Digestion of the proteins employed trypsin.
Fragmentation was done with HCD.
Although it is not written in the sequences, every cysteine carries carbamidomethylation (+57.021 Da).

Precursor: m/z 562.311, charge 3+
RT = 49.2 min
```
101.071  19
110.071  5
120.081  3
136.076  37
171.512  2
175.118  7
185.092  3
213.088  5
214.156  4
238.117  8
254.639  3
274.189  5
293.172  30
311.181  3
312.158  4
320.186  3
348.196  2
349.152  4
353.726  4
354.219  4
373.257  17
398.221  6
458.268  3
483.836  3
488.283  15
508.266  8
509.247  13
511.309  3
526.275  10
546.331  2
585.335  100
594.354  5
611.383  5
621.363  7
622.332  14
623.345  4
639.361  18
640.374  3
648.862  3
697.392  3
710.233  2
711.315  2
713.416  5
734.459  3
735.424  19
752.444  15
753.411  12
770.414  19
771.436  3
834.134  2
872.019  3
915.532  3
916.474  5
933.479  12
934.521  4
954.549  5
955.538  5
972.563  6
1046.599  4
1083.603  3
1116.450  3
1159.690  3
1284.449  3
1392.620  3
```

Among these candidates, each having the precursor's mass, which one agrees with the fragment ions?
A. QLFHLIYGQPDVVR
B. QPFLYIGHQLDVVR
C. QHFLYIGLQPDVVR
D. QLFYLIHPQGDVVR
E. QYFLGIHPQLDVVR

Option A.

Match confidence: near certain
Peak assignments: 585.34 y5 | 136.08 imm Y | 293.17 y5(2+) | 770.41 y7 | 101.07 a1 | 735.42 b6-NH3 | 639.36 b5 | 373.26 y3 | 488.28 y4 | 752.44 b6 | 622.33 b5-NH3 | 509.25 b4-NH3 | 933.48 y8 | 526.28 b4 | 508.27 b4-H2O | 175.12 y1 | 398.22 int. LFH | 110.07 imm H | 213.09 int. PD | 274.19 y2 | 214.16 a2 | 312.16 int. PDV | 349.15 int. YGQ | 185.09 int. PD-CO | 254.64 b4-H2O(2+) | 120.08 imm F | 320.19 b5(2+) | 311.18 b5-H2O(2+) | 648.86 y11(2+) | 348.20 y6-H2O(2+)